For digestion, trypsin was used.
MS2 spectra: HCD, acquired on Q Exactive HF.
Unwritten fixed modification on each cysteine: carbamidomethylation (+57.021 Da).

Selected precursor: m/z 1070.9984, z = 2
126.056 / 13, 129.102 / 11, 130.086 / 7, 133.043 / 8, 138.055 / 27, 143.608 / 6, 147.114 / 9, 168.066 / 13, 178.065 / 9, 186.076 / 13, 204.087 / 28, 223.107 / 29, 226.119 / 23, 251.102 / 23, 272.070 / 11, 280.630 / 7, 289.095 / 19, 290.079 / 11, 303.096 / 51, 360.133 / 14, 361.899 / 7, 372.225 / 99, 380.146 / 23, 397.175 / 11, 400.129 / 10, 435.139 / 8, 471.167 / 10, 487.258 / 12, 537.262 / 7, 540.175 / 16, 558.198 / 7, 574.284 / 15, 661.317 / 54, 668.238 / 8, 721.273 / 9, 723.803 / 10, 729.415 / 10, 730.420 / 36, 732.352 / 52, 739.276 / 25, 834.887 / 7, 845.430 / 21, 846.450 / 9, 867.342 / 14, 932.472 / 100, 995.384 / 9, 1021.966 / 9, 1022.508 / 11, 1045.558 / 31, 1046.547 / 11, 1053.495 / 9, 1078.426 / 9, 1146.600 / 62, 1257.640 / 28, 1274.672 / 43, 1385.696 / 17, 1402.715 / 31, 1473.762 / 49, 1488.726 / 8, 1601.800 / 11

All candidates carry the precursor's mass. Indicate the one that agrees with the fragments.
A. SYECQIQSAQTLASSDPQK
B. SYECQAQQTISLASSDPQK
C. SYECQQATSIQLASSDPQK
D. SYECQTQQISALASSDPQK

B fits best.

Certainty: confident
Marked peaks: {"147.114": "y1", "372.225": "y3", "487.258": "y4", "574.284": "y5", "661.317": "y6", "732.352": "y7", "845.430": "y8", "932.472": "y9", "1045.558": "y10", "1146.600": "y11", "1274.672": "y12", "1402.715": "y13", "1473.762": "y14", "1601.800": "y15", "251.102": "b2", "380.146": "b3", "540.175": "b4", "668.238": "b5", "739.276": "b6", "867.342": "b7", "995.384": "b8", "129.102": "y1-H2O", "130.086": "y1-NH3", "1257.640": "y12-NH3", "1385.696": "y13-NH3", "721.273": "b6-H2O", "1078.426": "b9-H2O", "223.107": "a2", "226.119": "PQ internal", "272.070": "EC-H2O internal", "289.095": "CQ internal", "290.079": "EC internal", "360.133": "CQA internal", "133.043": "C(cam) immonium"}